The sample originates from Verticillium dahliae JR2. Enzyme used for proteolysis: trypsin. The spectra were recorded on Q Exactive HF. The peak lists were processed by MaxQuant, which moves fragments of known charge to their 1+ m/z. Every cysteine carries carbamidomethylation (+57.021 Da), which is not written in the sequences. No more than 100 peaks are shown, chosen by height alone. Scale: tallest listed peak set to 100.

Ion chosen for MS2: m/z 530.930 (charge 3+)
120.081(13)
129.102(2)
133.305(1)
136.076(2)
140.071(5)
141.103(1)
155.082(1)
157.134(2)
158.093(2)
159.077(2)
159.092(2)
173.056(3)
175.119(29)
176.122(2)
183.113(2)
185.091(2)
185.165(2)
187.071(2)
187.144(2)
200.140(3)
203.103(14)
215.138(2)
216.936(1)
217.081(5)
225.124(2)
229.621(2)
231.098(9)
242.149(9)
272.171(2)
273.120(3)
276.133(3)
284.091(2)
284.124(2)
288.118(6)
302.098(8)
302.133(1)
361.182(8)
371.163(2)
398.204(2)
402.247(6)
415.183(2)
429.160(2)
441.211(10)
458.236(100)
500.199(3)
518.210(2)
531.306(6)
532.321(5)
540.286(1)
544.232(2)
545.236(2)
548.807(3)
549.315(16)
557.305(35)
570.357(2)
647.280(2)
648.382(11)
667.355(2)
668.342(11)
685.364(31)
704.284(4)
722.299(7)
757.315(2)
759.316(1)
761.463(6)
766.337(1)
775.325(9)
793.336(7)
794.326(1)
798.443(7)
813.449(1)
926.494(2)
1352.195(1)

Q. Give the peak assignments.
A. 175.12 (y1), 361.18 (y3), 458.24 (y4), 229.62 (y4++), 557.31 (y5), 685.36 (y6), 798.44 (y7), 231.10 (b2), 518.21 (b5), 722.30 (b7), 793.34 (b8), 158.09 (y1-NH3), 273.12 (y2-NH3), 441.21 (y4-NH3), 667.36 (y6-H2O), 668.34 (y6-NH3), 429.16 (b4-H2O), 500.20 (b5-H2O), 704.28 (b7-H2O), 775.33 (b8-H2O), 203.10 (a2), 159.08 (internal DA-CO), 187.07 (internal DA), 217.08 (internal TD), 242.15 (internal LQ), 276.13 (internal AFG), 284.12 (internal PAD), 288.12 (internal TDA), 120.08 (imm(F)), 176.12 (y1 13C)

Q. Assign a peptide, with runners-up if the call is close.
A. {"TETDAFGALQVPADR": "confident, 99%"}

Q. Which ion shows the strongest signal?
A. The ion y4 gives the peak at m/z 458.236; it corresponds to the last 4 residues (PADR), charge 1+.

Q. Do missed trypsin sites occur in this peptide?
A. The peptide contains none.